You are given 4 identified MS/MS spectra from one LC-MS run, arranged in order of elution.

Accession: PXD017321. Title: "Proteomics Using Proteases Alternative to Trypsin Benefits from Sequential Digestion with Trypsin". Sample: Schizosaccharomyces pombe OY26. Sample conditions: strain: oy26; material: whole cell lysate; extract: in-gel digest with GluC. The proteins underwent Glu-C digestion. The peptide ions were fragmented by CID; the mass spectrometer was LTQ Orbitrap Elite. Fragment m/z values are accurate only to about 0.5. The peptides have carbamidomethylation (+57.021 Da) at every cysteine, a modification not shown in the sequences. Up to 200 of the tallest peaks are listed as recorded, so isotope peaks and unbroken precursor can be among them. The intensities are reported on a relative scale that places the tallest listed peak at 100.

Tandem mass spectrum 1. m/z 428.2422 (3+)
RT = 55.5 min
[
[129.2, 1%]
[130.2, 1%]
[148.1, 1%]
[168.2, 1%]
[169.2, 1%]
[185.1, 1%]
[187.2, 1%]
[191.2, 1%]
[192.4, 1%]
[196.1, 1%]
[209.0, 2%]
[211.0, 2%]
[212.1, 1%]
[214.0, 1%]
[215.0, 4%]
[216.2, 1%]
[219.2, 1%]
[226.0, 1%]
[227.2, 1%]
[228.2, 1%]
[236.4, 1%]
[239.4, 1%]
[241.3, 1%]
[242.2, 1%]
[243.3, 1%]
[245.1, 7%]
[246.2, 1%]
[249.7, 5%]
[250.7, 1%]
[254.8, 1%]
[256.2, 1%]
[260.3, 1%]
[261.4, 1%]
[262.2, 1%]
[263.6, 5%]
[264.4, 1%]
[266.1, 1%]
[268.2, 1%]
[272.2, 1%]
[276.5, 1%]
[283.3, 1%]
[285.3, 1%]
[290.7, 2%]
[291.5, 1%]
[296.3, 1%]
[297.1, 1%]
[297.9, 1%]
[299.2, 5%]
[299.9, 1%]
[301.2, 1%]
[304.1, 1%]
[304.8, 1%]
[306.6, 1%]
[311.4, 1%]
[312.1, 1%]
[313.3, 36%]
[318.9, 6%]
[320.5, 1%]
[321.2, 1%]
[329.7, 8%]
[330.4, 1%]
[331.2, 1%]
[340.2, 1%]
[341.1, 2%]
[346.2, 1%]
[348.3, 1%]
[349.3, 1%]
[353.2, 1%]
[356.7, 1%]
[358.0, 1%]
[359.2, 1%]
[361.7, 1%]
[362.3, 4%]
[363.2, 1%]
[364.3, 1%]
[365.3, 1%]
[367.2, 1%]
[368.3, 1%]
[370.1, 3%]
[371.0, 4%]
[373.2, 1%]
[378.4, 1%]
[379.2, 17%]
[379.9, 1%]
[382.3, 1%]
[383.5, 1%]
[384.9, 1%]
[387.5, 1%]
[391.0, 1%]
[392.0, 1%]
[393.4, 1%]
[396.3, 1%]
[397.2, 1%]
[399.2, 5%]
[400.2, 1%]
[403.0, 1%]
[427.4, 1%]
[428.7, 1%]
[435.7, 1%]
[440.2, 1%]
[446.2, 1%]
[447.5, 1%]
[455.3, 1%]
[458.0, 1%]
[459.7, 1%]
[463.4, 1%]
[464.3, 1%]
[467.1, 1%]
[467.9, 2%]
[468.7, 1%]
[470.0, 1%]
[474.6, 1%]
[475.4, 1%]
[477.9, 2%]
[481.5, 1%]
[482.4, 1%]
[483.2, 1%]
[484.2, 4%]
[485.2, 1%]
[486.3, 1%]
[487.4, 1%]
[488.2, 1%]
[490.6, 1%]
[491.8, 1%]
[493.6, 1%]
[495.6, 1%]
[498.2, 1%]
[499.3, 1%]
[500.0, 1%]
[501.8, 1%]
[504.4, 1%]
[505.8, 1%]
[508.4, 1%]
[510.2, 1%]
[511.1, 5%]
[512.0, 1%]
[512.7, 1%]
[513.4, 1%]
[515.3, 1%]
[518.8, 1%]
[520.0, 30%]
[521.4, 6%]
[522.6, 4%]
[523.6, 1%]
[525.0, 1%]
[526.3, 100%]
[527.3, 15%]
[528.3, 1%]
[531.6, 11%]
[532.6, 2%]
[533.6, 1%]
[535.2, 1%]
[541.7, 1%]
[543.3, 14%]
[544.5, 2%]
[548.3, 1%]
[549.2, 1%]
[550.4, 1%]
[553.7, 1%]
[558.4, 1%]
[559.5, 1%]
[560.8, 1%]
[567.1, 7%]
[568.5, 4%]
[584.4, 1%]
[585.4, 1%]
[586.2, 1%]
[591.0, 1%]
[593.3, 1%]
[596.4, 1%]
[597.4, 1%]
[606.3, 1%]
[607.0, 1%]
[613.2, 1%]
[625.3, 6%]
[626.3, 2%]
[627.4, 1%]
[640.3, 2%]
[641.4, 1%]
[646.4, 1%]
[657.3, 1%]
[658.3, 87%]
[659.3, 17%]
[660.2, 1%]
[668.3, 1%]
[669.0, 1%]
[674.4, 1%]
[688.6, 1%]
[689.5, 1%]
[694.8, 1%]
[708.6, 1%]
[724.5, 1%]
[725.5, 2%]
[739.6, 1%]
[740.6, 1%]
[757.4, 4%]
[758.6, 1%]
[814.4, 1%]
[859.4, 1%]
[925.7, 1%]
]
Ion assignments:
245.1,y2
313.3,b6^2 or b3
329.7,y6^2
379.2,y7^2
520.0,b10^2
526.3,b5
527.3,b5 iso1
543.3,y5
544.5,y5 iso1
568.5,b11^2
625.3,b6
626.3,b6 iso1
640.3,y6-18
641.4,y6-18 iso1
658.3,y6
659.3,y6 iso1
757.4,y7
758.6,y7 iso1
Possible sequences:
1) RVGNVVDGKIPE (99%)
Modified residues: none
Share of listed intensity explained: 67%
Observed mass: 1281.705 Da

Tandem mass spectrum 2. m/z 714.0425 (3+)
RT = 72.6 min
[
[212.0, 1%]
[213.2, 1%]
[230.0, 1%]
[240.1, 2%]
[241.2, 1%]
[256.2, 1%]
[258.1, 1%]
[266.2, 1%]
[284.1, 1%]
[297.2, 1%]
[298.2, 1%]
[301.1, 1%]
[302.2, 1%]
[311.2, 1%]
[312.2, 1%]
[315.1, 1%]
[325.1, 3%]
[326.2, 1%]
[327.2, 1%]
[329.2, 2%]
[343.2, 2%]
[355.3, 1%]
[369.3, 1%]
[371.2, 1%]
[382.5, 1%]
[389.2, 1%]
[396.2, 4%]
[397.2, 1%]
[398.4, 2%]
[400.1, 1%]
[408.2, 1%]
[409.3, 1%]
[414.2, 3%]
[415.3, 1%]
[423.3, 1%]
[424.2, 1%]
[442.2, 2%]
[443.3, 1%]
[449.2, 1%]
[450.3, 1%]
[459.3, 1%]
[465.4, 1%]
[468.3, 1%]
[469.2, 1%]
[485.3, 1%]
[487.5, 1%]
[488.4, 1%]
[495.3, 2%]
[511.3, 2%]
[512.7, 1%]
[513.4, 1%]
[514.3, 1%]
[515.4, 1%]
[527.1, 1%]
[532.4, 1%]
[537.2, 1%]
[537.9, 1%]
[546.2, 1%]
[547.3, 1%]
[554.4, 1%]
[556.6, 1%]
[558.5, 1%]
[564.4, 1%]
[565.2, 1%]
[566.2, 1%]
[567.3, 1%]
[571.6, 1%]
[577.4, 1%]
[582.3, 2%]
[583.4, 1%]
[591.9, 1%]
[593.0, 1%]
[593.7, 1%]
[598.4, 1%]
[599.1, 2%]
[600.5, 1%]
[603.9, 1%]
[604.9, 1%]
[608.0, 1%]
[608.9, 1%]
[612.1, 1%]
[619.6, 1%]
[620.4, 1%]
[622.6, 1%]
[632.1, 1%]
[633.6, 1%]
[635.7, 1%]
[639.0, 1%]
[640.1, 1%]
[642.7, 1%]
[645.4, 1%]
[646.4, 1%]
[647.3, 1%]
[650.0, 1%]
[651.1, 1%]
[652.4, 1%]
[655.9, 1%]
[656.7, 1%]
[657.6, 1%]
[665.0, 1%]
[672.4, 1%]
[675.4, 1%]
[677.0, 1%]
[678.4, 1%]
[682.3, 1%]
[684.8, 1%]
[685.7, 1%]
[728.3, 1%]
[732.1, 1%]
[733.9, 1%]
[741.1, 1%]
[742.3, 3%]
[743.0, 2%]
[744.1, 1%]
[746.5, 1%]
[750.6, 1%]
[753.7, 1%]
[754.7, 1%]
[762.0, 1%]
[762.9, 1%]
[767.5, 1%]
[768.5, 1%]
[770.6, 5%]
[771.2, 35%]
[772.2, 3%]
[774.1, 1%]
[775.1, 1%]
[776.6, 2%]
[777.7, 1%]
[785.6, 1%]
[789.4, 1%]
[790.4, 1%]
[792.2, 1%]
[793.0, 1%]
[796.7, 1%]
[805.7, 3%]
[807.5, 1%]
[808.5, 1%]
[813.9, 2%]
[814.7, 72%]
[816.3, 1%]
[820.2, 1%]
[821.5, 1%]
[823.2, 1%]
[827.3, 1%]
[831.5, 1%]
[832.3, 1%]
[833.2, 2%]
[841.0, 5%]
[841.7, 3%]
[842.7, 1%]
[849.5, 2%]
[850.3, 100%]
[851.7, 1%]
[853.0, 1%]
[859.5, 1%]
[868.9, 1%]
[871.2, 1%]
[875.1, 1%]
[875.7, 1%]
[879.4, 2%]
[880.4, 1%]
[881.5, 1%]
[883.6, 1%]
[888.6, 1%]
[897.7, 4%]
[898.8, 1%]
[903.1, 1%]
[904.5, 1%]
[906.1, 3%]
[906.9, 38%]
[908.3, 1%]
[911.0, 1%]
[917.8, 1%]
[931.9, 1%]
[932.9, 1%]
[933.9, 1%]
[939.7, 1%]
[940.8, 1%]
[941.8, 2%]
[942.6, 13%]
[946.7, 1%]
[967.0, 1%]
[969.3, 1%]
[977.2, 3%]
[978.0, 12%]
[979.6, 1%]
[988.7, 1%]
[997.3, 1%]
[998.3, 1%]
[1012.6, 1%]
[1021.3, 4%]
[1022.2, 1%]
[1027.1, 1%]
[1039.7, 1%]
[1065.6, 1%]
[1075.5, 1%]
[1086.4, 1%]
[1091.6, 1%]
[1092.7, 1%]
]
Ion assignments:
240.1,b3-18
742.3,y13^2
771.2,y14^2 or b9
814.7,y15^2
841.0,y16-18^2
850.3,y16^2
897.7,y17-18^2
906.9,y17^2
978.0,y19^2
1021.3,y20^2
Possible sequences:
1) VSAALASGNYDIVSSKKSTIE (99%)
Modified residues: none
Share of listed intensity explained: 64%
Observed mass: 2139.106 Da

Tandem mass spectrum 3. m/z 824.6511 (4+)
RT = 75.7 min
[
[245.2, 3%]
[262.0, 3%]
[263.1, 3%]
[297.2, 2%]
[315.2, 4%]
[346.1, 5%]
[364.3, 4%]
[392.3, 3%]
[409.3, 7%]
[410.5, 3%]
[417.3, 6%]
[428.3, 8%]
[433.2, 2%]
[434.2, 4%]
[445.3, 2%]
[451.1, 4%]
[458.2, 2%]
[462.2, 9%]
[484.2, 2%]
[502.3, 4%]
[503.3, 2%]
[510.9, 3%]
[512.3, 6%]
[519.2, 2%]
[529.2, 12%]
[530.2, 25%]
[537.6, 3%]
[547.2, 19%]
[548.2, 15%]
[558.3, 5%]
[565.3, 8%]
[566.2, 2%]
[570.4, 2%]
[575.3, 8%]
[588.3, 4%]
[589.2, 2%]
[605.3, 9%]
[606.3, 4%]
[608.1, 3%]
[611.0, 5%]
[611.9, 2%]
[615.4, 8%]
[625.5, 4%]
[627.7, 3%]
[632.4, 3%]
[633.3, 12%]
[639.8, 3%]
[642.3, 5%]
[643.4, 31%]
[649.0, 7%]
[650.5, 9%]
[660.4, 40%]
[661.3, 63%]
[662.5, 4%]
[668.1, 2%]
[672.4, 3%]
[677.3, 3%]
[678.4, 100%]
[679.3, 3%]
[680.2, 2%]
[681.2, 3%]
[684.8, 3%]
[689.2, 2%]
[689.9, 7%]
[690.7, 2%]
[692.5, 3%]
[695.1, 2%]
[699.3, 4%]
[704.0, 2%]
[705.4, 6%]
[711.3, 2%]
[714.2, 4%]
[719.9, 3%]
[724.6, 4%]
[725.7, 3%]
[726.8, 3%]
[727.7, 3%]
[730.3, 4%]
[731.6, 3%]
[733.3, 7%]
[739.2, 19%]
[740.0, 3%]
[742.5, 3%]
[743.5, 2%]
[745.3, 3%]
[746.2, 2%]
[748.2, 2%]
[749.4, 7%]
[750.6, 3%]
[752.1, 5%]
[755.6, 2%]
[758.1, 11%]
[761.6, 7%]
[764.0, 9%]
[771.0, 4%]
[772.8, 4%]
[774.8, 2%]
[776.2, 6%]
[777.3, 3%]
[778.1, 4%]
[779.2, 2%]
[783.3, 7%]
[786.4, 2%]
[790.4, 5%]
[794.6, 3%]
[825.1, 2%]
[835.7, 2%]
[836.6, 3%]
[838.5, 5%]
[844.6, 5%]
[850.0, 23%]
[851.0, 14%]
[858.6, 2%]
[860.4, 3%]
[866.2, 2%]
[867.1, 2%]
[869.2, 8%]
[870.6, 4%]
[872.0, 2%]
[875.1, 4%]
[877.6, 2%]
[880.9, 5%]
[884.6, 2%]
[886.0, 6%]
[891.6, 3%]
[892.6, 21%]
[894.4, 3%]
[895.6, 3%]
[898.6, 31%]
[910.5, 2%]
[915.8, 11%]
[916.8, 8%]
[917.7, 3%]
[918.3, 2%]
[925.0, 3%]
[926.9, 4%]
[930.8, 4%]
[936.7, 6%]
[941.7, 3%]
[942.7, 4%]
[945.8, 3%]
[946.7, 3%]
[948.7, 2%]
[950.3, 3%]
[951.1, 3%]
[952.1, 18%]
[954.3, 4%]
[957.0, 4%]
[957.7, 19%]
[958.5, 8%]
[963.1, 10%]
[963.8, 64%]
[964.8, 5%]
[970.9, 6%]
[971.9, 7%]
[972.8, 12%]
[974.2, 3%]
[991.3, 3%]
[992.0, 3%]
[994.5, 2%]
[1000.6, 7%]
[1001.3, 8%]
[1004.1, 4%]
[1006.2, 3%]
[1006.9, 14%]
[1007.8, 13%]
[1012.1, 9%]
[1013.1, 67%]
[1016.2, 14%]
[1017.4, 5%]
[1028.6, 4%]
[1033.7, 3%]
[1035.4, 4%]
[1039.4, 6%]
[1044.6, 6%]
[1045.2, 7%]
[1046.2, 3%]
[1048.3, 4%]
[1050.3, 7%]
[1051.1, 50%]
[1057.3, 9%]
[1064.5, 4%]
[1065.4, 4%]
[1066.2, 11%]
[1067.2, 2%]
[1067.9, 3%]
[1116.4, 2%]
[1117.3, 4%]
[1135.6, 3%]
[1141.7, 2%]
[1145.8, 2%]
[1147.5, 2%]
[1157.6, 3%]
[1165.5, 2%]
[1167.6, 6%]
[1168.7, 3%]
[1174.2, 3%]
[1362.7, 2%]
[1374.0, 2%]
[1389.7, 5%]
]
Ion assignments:
605.3,y5
606.3,y5 iso1
615.4,b6
749.4,y7
750.6,y7 iso1
764.0,b21^3
850.0,b24^3
891.6,b8
915.8,b16^2
1064.5,y11
1066.2,b19^2
1165.5,y12
Possible sequences:
1) SKGKITYLKGEAM(ox)QYDLSTTGGNSGSPVFNE (90%)
Modified residues: oxidation on M13
Share of listed intensity explained: 7%
Observed mass: 3294.575 Da

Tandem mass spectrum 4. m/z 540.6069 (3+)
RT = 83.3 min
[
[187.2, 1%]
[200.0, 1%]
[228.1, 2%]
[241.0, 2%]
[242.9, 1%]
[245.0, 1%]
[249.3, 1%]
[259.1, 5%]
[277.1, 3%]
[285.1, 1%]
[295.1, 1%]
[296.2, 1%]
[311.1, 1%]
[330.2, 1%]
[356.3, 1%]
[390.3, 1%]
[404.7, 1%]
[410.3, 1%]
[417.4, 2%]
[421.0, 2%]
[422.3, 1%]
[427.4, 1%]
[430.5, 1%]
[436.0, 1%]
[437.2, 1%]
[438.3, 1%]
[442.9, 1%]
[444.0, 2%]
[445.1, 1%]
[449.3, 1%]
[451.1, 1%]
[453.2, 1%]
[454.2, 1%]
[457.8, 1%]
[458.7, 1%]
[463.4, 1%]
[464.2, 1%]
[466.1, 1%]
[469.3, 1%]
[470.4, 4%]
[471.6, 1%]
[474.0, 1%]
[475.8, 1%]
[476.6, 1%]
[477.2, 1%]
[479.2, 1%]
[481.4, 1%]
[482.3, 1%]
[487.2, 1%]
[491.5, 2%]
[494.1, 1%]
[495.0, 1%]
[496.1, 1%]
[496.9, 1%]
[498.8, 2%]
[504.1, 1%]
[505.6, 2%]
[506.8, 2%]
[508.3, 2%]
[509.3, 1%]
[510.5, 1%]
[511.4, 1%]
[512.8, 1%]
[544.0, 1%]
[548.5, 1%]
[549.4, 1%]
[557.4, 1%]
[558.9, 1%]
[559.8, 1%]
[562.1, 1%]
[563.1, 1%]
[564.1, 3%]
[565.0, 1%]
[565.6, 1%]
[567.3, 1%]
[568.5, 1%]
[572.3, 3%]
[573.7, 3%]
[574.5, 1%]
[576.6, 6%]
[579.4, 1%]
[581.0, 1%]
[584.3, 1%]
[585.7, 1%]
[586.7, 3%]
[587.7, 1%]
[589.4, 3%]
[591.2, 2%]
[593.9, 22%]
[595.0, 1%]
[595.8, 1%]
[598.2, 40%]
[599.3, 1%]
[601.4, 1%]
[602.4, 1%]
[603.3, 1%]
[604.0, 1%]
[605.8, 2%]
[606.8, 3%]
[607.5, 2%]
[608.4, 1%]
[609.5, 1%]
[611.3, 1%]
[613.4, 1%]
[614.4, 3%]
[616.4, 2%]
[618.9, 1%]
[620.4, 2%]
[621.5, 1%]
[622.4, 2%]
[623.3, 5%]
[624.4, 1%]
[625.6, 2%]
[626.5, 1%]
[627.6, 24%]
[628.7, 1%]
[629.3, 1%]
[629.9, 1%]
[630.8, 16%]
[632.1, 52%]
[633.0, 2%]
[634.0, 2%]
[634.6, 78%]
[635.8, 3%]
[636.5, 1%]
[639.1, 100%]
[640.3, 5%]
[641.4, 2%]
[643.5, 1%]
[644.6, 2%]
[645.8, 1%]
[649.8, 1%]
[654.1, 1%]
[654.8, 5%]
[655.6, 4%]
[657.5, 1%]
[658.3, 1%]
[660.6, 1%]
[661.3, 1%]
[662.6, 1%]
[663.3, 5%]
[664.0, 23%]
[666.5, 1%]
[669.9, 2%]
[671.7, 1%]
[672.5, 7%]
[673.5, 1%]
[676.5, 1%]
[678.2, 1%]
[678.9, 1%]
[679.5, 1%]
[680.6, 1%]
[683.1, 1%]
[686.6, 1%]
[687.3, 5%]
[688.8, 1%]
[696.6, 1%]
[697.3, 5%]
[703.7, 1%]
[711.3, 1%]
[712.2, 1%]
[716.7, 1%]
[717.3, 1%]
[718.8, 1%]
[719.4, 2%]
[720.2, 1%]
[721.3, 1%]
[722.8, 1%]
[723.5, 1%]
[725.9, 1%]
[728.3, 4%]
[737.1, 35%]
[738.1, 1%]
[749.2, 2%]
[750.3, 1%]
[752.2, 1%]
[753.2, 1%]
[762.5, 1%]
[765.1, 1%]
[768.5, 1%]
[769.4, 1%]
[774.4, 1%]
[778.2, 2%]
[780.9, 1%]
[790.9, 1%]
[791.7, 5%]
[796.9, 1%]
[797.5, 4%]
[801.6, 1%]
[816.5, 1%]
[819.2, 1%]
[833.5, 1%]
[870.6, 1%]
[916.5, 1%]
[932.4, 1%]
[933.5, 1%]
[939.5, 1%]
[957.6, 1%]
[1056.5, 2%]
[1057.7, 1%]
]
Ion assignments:
259.1,y2-18
277.1,y2
564.1,y5
565.0,y5 iso1
572.3,b12^2
663.3,y6
672.5,b14^2
737.1,b15^2
1056.5,b11
Possible sequences:
1) NLGAAMVGRSVSSLEE (98%)
Modified residues: none
Share of listed intensity explained: 10%
Observed mass: 1618.799 Da